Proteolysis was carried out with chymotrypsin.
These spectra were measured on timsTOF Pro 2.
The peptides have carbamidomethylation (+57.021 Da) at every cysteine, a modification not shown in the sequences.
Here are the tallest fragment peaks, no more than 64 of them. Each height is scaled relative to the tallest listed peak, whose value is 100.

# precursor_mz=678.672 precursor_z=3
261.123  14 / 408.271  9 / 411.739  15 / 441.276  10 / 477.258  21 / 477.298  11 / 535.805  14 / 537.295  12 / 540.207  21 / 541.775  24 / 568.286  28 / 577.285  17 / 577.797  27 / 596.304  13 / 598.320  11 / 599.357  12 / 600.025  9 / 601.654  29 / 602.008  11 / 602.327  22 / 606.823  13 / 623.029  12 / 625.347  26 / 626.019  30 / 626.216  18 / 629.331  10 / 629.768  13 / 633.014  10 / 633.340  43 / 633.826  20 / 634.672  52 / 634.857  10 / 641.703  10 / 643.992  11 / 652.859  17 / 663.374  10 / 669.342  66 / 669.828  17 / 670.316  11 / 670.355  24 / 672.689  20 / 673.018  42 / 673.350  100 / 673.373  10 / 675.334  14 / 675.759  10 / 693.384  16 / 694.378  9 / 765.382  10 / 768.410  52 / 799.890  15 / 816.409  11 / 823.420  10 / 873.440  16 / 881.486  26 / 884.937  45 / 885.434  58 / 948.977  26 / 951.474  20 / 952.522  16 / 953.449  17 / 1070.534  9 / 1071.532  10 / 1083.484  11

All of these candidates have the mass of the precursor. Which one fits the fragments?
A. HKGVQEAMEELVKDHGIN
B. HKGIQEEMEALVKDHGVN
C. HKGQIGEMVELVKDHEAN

B fits best. Matched b and y ion counts: 4 for A, 14 for B and 4 for C.

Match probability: 0.99
Peak identities:
669.342 → y6
885.434 → y16^2+ isotope
768.410 → y7
884.937 → y16^2+
673.018 → parent-NH3^3+
568.286 → b10-H2O^2+
881.486 → y8
948.977 → y17^2+
670.355 → y6 isotope
541.775 → b9^2+
633.826 → b11^2+
672.689 → parent-H2O^3+
951.474 → b17^2+
953.449 → b8
577.285 → b10^2+
693.384 → b6
873.440 → b15^2+
952.522 → y9
799.890 → y14^2+
675.334 → b6-H2O
606.823 → y11^2+
598.320 → y11-NH3^2+
694.378 → b6 isotope